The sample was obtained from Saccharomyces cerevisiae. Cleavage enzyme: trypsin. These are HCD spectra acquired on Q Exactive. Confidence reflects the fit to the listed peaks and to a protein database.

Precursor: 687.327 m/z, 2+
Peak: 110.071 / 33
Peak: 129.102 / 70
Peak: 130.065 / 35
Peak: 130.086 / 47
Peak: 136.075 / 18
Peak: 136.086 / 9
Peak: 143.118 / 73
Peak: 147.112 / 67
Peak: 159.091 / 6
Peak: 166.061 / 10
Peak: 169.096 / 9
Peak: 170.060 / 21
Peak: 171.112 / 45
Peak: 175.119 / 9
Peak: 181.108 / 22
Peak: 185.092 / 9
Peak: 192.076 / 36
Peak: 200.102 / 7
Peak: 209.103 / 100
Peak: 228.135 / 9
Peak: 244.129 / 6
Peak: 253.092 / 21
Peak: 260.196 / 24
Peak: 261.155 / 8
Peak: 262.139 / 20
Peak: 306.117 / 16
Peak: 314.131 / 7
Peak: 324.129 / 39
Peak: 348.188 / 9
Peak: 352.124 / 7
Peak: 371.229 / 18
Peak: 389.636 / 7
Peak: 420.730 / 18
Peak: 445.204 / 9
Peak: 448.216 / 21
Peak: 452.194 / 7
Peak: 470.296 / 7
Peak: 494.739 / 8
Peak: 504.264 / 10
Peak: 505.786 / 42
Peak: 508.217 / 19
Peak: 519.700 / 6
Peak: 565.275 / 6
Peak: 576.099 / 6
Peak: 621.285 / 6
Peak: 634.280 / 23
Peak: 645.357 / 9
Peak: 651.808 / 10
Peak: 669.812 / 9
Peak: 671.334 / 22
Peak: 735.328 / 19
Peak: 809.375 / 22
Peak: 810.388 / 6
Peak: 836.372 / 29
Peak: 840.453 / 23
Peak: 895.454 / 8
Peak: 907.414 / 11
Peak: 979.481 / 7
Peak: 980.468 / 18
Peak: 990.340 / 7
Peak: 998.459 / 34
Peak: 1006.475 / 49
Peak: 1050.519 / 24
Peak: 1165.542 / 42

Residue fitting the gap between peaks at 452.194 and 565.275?
For a gap of 113.081, the match is leucine or isoleucine (L/I), with residue mass 113.084.

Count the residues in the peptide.
Residues: 13.

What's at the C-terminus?
That is lysine (K).

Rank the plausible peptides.
AHDAGISTLC(cam)SNK, firm

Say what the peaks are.
* 110.07 = Imm-H
* 129.10 = y(1)-H2O
* 130.09 = y(1)-NH3
* 147.11 = y(1)
* 181.11 = a(2)
* 209.10 = b(2)
* 244.13 = y(2)-NH3
* 261.16 = y(2)
* 306.12 = b(3)-H2O
* 324.13 = b(3)
* 348.19 = y(3)
* 452.19 = b(5)
* 508.22 = y(4)
* 565.28 = b(6)
* 651.81 = y(12)++
* 735.33 = b(8)-H2O
* 809.38 = y(7)
* 979.48 = y(9)
* 1050.52 = y(10)
* 1165.54 = y(11)

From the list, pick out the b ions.
b2, b3, b5 and b6.

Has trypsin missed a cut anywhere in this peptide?
It has none.

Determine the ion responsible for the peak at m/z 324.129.
At m/z 324.129 the ion is b(3), which denotes the first 3 residues (AHD), charge 1+.